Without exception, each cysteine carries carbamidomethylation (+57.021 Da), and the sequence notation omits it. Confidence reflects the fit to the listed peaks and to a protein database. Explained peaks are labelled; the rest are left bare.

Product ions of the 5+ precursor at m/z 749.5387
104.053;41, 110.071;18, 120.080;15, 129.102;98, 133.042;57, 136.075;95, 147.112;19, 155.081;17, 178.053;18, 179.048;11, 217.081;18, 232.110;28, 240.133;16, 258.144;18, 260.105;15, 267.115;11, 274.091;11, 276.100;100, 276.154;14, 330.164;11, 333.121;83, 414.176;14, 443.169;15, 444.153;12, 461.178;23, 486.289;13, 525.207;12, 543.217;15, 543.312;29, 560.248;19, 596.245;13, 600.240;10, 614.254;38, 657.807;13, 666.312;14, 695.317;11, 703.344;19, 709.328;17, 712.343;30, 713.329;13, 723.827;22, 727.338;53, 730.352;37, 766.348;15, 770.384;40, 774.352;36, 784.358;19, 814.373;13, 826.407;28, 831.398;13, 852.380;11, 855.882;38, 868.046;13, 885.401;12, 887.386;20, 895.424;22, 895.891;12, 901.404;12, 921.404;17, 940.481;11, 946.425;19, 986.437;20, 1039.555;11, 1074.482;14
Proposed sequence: none found

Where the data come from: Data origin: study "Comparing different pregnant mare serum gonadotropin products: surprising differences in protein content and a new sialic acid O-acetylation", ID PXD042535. The sample originates from Equus caballus. Experimental condition: material: pregnant mare serum gonadotropin product; product: company B. The protease here was trypsin. The mass spectrometer was Q Exactive.